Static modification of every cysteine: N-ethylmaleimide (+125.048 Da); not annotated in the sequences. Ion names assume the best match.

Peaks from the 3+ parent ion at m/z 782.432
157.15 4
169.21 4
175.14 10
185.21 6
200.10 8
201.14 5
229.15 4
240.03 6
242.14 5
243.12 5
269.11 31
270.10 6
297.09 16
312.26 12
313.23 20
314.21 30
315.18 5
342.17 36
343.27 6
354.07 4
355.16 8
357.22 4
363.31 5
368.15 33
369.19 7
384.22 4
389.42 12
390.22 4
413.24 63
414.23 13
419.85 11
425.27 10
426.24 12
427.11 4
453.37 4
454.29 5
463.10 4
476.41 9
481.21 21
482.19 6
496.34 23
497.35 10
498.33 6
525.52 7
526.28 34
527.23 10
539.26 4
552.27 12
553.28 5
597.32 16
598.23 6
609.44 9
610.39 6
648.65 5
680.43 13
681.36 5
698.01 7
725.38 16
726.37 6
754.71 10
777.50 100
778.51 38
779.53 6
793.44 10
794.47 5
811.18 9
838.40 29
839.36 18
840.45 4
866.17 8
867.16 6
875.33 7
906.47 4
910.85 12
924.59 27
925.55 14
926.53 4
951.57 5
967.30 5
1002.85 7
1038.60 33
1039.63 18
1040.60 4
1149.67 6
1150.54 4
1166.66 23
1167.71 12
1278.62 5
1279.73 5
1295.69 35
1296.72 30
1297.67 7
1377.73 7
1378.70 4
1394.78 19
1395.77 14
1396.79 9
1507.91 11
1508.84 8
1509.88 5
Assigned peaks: 175.14 -> y1 +R, 312.26 -> y2 +H, 425.27 -> y3 +I, 496.34 -> y4 +A, 609.44 -> y5 +I, 680.43 -> y6 +A, 777.50 -> y7 +P, 389.42 -> y7++, 924.59 -> y8 +F, 1038.60 -> y9 +N, 1166.66 -> y10 +Q, 1295.69 -> y11 +E, 1394.78 -> y12 +V, 698.01 -> y12++, 1507.91 -> y13 +L, 754.71 -> y13++, 811.18 -> y14++ +L, 910.85 -> y16++ +AQ, 967.30 -> y17++ +L, 342.17 -> b2 +CI, 413.24 -> b3 +A, 526.28 -> b4 +L, 597.32 -> b5 +A, 725.38 -> b6 +Q, 838.40 -> b7 +L, 419.85 -> b7++, 951.57 -> b8 +L, 476.41 -> b8++, 1149.67 -> y10-NH3, 1377.73 -> y12-NH3, 314.21 -> a2, 414.23 -> b3 iso1, 497.35 -> y4 iso1, 527.23 -> b4 iso1, 598.23 -> b5 iso1, 681.36 -> y6 iso1, 726.37 -> b6 iso1, 778.51 -> y7 iso1, 839.36 -> b7 iso1, 1039.63 -> y9 iso1, 1150.54 -> y10-NH3 iso1, 1167.71 -> y10 iso1, 1296.72 -> y11 iso1, 1378.70 -> y12-NH3 iso1, 1395.77 -> y12 iso1, 1508.84 -> y13 iso1
Likeliest peptide: CIALAQLLVEQNFPAIAIHR
Conf.: 99%
Alternative assignments: none in contention
Calculated monoisotopic mass: 2344.2726 Da
Matched intensity: 67%
Bonds covered: 18 of 19
Order taken from the database: C1-I2

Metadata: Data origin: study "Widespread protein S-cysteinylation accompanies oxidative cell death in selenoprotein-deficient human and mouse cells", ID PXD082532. Species in the dataset: Homo sapiens and Mus musculus. Conditions of this sample: extract: in-gel tryptic digest. Peptides were produced with trypsin as the protease. Spectra were acquired by HCD fragmentation; the instrument was Orbitrap Fusion Lumos. Fragment m/z values are accurate only to about 0.5.